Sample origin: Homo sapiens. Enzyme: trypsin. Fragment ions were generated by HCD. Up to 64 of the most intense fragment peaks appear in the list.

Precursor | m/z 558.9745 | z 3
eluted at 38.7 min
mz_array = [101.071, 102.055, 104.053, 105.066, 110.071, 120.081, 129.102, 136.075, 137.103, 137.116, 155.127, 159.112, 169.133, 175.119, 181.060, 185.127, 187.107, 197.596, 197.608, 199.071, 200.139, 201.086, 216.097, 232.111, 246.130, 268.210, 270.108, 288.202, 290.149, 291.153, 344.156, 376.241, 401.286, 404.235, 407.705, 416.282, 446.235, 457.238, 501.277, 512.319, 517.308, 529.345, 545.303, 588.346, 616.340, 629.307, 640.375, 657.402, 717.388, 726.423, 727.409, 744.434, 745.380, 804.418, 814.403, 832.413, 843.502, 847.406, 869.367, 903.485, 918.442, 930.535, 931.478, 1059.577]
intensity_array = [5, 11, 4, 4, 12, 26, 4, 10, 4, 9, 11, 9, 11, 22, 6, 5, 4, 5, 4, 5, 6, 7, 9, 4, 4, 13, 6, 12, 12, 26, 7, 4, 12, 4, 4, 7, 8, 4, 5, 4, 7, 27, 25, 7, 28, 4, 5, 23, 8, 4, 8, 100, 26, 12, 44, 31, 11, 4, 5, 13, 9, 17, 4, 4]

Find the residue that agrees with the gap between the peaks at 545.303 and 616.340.
Delta = 71.037; match: alanine (A) (residue mass 71.037).

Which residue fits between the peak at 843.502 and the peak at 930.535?
Taking the difference yields 87.033, in agreement with serine (S), residue mass 87.032.

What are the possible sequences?
TRSTVAESVSQQILR
Est. probability: 99%
Other possibilities: none

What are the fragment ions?
ion	m/z
y6	744.43
b8-H2O	814.40
b8	832.41
b6	616.34
y4	529.35
b7	745.38
b5	545.30
y5	657.40
y1	175.12
y8	930.54
a9	903.49
y3	401.29
y2	288.20
a8	804.42
imm E	102.06
y7	843.50
int SQ	216.10
int SV-CO	159.11
y6-NH3	727.41
a7	717.39
b4	446.24
a6	588.35
a5	517.31
int AE	201.09
int SQQ	344.16
imm Q	101.07
y5-NH3	640.38
y4-NH3	512.32
int SV	187.11
b8-H2O 2+	407.71
b9	931.48
b12-NH3 2+	629.31
b9-H2O 2+	457.24
y6-H2O	726.42
y9	1059.58

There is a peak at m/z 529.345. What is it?
It is y4 at m/z 529.345: the last 4 residues (QILR), charge 1+.

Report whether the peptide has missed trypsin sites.
1 left uncut: after R2.

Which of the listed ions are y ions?
y1, y2, y3, y4, y5, y6, y7, y8 and y9.